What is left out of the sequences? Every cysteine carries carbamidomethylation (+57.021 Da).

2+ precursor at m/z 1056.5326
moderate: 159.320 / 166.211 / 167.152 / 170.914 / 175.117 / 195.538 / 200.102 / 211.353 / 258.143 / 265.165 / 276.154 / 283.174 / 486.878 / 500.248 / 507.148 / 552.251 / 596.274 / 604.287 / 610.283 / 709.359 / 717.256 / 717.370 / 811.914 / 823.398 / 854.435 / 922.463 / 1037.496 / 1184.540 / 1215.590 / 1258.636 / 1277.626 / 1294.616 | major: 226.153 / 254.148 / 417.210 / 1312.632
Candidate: (+26)-INYTGPKPPYTHLNVDEK 85%; else other 15%
Modified residues: an acetaldehyde adduct on the N-terminus; Mass error: -8.6 ppm; Explained intensity: 70%; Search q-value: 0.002; From protein: Nickel-dependent hydrogenase, large subunit (Fjoh_3907, A5FD05); Location: 353-370; Taxon: Flavobacterium johnsoniae; Stretches of unproven order: I1-N2, T4-K7, P9-T11, V15-D16, E17-K18
Explained peaks: 226.153 = a(2), 254.148 = b(2), 258.143 = y(2)-18, 276.154 = y(2), 283.174 = int(GPK), 417.210 = b(3), 500.248 = b(4)-18, 596.274 = int(PPYTH), 604.287 = y(5), 709.359 = int(PPYTHL), 717.370 = y(6), 811.914 = b(14)(2+), 854.435 = y(7), 1215.590 = y(10), 1258.636 = b(11), 1312.632 = y(11)

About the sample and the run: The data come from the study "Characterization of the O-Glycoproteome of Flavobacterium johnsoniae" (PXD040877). The sample comes from Flavobacterium johnsoniae UW101. Experimental condition: strain: UW101; material: soluble fraction; extract: SDS-PAGE gel bands, trypsin digest. The digest was prepared with trypsin. Instrument: Orbitrap Fusion Lumos.